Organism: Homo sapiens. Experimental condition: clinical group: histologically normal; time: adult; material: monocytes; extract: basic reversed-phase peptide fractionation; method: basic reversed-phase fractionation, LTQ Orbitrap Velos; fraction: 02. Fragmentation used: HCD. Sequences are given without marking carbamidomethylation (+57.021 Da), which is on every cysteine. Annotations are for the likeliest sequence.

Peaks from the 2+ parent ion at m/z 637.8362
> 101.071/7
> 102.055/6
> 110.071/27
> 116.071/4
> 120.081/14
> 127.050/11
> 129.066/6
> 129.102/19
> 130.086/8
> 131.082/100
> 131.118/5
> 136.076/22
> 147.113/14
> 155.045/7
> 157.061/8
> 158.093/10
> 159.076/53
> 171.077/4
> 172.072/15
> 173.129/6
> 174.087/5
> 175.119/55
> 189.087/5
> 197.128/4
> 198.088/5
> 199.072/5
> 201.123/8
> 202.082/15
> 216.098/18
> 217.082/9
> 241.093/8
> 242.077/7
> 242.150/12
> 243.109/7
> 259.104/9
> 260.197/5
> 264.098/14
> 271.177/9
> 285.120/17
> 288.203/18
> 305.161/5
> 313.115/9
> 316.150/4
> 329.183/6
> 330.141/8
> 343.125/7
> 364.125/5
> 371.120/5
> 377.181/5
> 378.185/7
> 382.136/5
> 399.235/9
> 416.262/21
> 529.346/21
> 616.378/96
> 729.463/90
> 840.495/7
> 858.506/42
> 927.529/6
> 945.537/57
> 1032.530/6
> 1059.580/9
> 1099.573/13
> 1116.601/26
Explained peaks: {"y1": 175.119, "y2": 288.203, "y3": 416.262, "y4": 529.346, "y5": 616.378, "y6": 729.463, "y7": 858.506, "y8": 945.537, "y9": 1059.580, "y10": 1116.601, "b2": 159.076, "b3": 216.098, "b4": 330.141, "y1-NH3": 158.093, "y2-NH3": 271.177, "y3-NH3": 399.235, "y7-H2O": 840.495, "y8-H2O": 927.529, "y10-NH3": 1099.573, "b3-H2O": 198.088, "b4-NH3": 313.115, "a2": 131.082, "internal AG": 129.066, "internal GN": 172.072, "internal LS-CO": 173.129, "internal NS-CO": 174.087, "internal SE-CO": 189.087, "internal SE-H2O": 199.072, "internal LS": 201.123, "internal NS": 202.082, "internal SE": 217.082, "internal GNS-H2O": 241.093, "internal LQ": 242.150, "internal AGN": 243.109, "internal GNS": 259.104, "internal SLQ": 329.183, "immonium Q": 101.071, "immonium E": 102.055}
Putative peptide: SAGNSELSLQLR, 99%
Formula: C52H91N17O20 | Theoretical neutral mass: 1273.6626 Da | Error: -3.7 ppm | Explained intensity: 77% | Source protein: Sorting nexin-17 (SNX17, Q15036) | Location: 291-302